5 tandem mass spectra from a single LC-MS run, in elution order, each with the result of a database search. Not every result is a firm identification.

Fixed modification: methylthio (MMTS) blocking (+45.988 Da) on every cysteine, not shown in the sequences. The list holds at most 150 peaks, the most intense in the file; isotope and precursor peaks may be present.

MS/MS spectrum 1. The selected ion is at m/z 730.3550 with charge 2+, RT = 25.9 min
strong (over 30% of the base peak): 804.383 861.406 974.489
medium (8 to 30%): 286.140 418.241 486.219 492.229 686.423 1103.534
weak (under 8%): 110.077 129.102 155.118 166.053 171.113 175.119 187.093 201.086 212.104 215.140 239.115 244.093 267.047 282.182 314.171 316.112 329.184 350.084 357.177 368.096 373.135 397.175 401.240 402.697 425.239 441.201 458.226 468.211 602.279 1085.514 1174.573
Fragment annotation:
m/z 175.119: y(1)+
m/z 418.241: y(4)+
m/z 804.383: y(8)+
m/z 402.697: y(8)++
m/z 861.406: y(9)+
m/z 974.489: y(10)+
m/z 1103.534: y(11)+
m/z 1174.573: y(12)+
m/z 171.113: b(2)+
m/z 286.140: b(3)+
m/z 357.177: b(4)+
m/z 486.219: b(5)+
m/z 1085.514: y(11)-H2O+
m/z 468.211: b(5)-H2O+
m/z 329.184: a(4)+
m/z 458.226: a(5)+
m/z 201.086: internal AE
m/z 244.093: internal GDA
m/z 314.171: internal AEL
m/z 316.112: internal DAE
m/z 373.135: internal GDAE
Best match: LGDAELGPSSDGVSR
Confidence: very strong

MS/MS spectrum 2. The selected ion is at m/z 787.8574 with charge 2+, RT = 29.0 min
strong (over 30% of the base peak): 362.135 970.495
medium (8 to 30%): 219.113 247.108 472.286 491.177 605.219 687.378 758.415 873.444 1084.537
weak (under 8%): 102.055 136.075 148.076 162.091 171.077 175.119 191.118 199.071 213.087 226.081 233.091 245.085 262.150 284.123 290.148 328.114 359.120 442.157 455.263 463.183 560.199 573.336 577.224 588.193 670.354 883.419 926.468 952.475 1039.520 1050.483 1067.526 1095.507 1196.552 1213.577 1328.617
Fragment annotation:
m/z 175.119: y(1)+
m/z 262.150: y(2)+
m/z 472.286: y(4)+
m/z 573.336: y(5)+
m/z 687.378: y(6)+
m/z 758.415: y(7)+
m/z 873.444: y(8)+
m/z 970.495: y(9)+
m/z 1084.537: y(10)+
m/z 1213.577: y(11)+
m/z 1328.617: y(12)+
m/z 247.108: b(2)+
m/z 362.135: b(3)+
m/z 491.177: b(4)+
m/z 605.219: b(5)+
m/z 455.263: y(4)-NH3+
m/z 670.354: y(6)-NH3+
m/z 1196.552: y(11)-NH3+
m/z 588.193: b(5)-NH3+
m/z 162.091: a(1)+
m/z 219.113: a(2)+
m/z 463.183: a(4)+
m/z 577.224: a(5)+
m/z 213.087: internal PD
m/z 284.123: internal PDA
m/z 359.120: internal DEN
m/z 102.055: imm(E)
m/z 136.075: imm(Y)
Best match: [+26.0157]-YGDENPDANTPLSR
Confidence: strong

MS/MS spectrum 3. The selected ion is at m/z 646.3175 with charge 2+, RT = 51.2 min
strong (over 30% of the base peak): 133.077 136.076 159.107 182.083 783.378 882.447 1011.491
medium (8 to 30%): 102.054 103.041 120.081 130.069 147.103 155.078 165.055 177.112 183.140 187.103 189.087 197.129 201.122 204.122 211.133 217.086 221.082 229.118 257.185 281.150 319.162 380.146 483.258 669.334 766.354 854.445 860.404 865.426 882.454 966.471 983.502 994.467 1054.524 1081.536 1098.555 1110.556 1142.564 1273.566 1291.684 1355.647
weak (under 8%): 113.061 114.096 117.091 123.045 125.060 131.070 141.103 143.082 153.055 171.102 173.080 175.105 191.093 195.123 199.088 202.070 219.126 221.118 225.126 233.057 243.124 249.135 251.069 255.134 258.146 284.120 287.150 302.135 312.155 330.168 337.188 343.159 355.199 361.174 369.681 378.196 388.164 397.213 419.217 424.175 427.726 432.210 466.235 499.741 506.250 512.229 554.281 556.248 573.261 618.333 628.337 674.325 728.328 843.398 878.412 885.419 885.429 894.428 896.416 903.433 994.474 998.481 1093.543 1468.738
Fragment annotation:
m/z 182.083: y(1)+
m/z 281.150: y(2)+
m/z 355.199: b(3)+
m/z 483.258: b(4)+
m/z 669.334: b(5)+
m/z 783.378: b(6)+
m/z 882.447: b(7)+
m/z 1011.491: b(8)+
m/z 506.250: b(8)++
m/z 1110.556: b(9)+
m/z 337.188: b(3)-H2O+
m/z 466.235: b(4)-NH3+
m/z 766.354: b(6)-NH3+
m/z 865.426: b(7)-NH3+
m/z 994.467: b(8)-NH3+
m/z 1093.543: b(9)-NH3+
m/z 983.502: a(8)+
m/z 343.159: internal NVE
m/z 102.054: imm(E)
m/z 136.076: imm(Y)
Best match: [+26.0157]-KAEQWNVEVY
Confidence: weak

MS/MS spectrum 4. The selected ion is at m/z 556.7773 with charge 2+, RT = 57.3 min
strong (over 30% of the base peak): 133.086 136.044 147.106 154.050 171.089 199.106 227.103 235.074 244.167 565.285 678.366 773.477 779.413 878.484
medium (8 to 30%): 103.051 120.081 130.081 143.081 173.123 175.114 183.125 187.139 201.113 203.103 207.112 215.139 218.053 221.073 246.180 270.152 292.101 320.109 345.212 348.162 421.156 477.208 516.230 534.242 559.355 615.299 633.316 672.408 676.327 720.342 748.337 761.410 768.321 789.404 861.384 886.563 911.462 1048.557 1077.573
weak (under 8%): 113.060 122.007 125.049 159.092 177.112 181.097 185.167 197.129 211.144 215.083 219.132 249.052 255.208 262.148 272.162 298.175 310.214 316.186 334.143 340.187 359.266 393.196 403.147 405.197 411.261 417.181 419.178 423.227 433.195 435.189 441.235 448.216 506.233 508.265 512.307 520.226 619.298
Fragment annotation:
m/z 246.180: y(2)+
m/z 359.266: y(3)+
m/z 508.265: y(4)+
m/z 565.285: y(5)+
m/z 678.366: y(6)+
m/z 779.413: y(7)+
m/z 878.484: y(8)+
m/z 235.074: b(2)+
m/z 334.143: b(3)+
m/z 435.189: b(4)+
m/z 761.410: y(7)-H2O+
m/z 417.181: b(4)-H2O+
m/z 272.162: internal TLG
m/z 320.109: internal LGC
m/z 419.178: internal GCLV
m/z 421.156: internal TLGC
m/z 433.195: internal LGCL
Best match: SM[+15.9949]VTLGCLVK
Confidence: very strong

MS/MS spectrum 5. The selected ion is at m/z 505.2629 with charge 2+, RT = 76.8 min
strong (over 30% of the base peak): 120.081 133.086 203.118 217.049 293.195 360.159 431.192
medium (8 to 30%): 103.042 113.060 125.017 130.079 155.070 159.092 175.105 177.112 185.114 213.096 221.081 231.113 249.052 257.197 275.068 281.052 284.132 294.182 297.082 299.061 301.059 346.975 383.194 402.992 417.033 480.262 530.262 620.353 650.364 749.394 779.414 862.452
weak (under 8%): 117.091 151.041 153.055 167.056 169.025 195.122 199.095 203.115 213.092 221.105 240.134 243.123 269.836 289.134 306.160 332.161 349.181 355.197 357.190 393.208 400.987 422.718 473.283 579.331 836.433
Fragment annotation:
m/z 294.182: y(2)+
m/z 480.262: y(3)+
m/z 579.331: y(4)+
m/z 650.364: y(5)+
m/z 779.414: y(6)+
m/z 836.433: y(7)+
m/z 231.113: b(2)+
m/z 360.159: b(3)+
m/z 431.192: b(4)+
m/z 530.262: b(5)+
m/z 203.118: a(2)+
m/z 332.161: a(3)+
m/z 357.190: internal AVW
m/z 120.081: imm(F)
m/z 159.092: imm(W)
Best match: [+26.0157]-FGEAVWFK
Confidence: strong

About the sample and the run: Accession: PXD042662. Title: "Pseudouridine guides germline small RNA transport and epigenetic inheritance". The sample material stems from Arabidopsis thaliana. Sample conditions: extract: anti-GFP immunoprecipitation. The sample was digested using trypsin. Instrument: Orbitrap Exploris 480.